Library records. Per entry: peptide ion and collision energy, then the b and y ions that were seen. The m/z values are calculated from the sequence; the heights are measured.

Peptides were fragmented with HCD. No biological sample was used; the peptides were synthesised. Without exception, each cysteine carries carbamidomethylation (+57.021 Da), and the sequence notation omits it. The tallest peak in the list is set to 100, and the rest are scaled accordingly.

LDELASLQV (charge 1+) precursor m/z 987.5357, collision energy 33
229.118(36%) b2,246.145(9%) y2,358.161(100%) b3,471.245(78%) b4,542.282(34%) b5,629.314(6%) b6,
742.398(6%) b7,759.425(4%) y7

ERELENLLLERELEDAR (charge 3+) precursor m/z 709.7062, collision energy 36
175.119(12%) y1,246.156(100%) y2,286.151(3%) b2,361.183(4%) y3,415.194(2%) b3,442.727(1%) b7++,
444.730(5%) y7++,490.226(2%) y4,509.252(1%) y8++,528.278(2%) b4,565.794(2%) y9++,603.310(4%) y5,
622.336(3%) y10++,657.320(5%) b5,678.878(1%) y11++,698.383(4%) b11++,732.352(5%) y6,735.899(8%) y12++,
762.904(3%) b12++,771.363(9%) b6,800.420(6%) y13++,819.446(2%) b13++,856.963(6%) y14++,883.968(7%) b14++,
884.447(14%) b7,921.484(9%) y15++,941.481(79%) b15++,977.000(3%) b16++,997.531(7%) b8,999.534(1%) y16++,
1110.615(2%) b9,1239.658(3%) b10

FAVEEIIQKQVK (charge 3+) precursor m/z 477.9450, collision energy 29
147.113(22%) y1,219.113(45%) b2,246.181(7%) y2,318.181(1%) b3,372.242(2%) y6++,374.240(6%) y3,
428.784(8%) y7++,493.306(20%) y8++,502.335(11%) y4,557.827(48%) y9++,607.361(100%) y10++,630.393(23%) y5,
642.880(57%) y11++,689.350(2%) b6,743.477(35%) y6,856.561(16%) y7,985.604(17%) y8,1114.647(8%) y9

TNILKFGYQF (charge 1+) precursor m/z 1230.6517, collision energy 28
216.098(40%) b2,329.182(100%) b3,442.266(43%) b4,570.361(9%) b5,717.429(53%) b6,774.451(22%) b7,
789.393(49%) y6,902.477(14%) y7,937.514(26%) b8,1015.561(6%) y8,1065.573(20%) b9

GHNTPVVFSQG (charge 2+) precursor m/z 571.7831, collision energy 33
195.088(31%) b2,204.098(58%) y2,254.119(6%) b5++,291.130(43%) y3,303.653(6%) b6++,309.131(19%) b3,
353.188(15%) b7++,410.178(72%) b4,426.722(9%) b8++,438.198(12%) y4,470.238(4%) b9++,507.231(6%) b5,
537.267(3%) y5,543.272(2%) y10++,606.299(59%) b6,705.368(100%) b7,834.436(12%) y8,852.436(29%) b8,
939.468(9%) b9

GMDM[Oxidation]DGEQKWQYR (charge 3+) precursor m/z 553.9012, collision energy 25
175.119(1%) y1,189.069(11%) b2,304.096(4%) b3,338.182(2%) y2,390.711(2%) y5++,451.132(1%) b4,
454.741(2%) y6++,466.241(3%) y3,547.773(10%) y8++,605.286(13%) y9++,652.320(7%) y4,678.804(17%) y10++,
736.317(100%) y11++,780.415(2%) y5

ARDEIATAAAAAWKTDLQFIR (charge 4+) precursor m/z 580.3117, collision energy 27
175.119(5%) y1,288.203(3%) y2,293.153(1%) b5++,328.672(5%) b6++,338.711(1%) y5++,379.196(12%) b7++,
414.714(30%) b8++,435.271(12%) y3,450.233(41%) b9++,472.215(11%) b4,473.930(5%) y12+++,485.751(21%) b10++,
497.609(3%) y13+++,510.795(14%) y8++,521.270(9%) b11++,554.970(3%) y15+++,556.788(2%) b12++,563.330(10%) y4,
585.299(21%) b5,603.835(39%) y9++,639.354(61%) y10++,656.336(29%) b6,674.872(100%) y11++,676.414(6%) y5,
710.391(91%) y12++,745.909(68%) y13++,757.384(17%) b7,781.428(31%) y14++,791.441(4%) y6,821.913(5%) b16++,
828.421(21%) b8,831.952(21%) y15++,867.470(4%) y16++,892.489(14%) y7,899.458(11%) b9,970.495(3%) b10,
1020.584(4%) y8,1206.663(1%) y9

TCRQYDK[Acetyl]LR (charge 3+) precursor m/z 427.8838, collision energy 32
175.119(30%) y1,229.658(2%) y3++,262.086(3%) b2,273.626(3%) b4++,288.203(27%) y2,418.187(10%) b3,
458.309(58%) y3,510.783(43%) y7++,546.245(13%) b4,573.336(55%) y4,590.798(100%) y8++,736.399(16%) y5,
824.336(4%) b6,864.457(6%) y6